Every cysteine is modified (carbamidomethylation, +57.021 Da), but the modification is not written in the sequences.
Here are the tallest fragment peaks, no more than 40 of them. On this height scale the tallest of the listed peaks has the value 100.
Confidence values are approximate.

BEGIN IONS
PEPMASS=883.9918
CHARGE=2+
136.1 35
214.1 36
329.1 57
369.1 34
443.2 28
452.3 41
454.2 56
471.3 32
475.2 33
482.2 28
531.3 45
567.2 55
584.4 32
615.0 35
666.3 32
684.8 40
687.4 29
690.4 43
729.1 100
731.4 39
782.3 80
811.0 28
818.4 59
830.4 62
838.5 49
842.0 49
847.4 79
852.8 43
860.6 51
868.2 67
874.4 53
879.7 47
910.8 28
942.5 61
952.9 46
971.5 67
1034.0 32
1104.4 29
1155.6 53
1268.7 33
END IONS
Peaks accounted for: 531.3 (y5), 687.4 (y7), 971.5 (y10), 1155.6 (y12), 1268.7 (y13), 443.2 (y4-NH3), 482.2 (b5-NH3)
Rank 1: LGDNVILAGQVGVANQAK
Chance of being right: 90%
Modified residues: none
Share of listed intensity explained: 15%
Backbone bonds with an ion: 5 of 17
Species: Trichodesmium erythraeum
Measured neutral mass: 1765.969 Da

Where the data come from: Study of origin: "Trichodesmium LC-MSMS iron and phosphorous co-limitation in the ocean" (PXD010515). The sample originates from Trichodesmium erythraeum IMS101. Recorded for this sample: strain: IMS101. Proteolytic enzyme: trypsin. Acquired on Orbitrap Fusion. Fragments were measured at unit resolution, so match them within 0.5 m/z.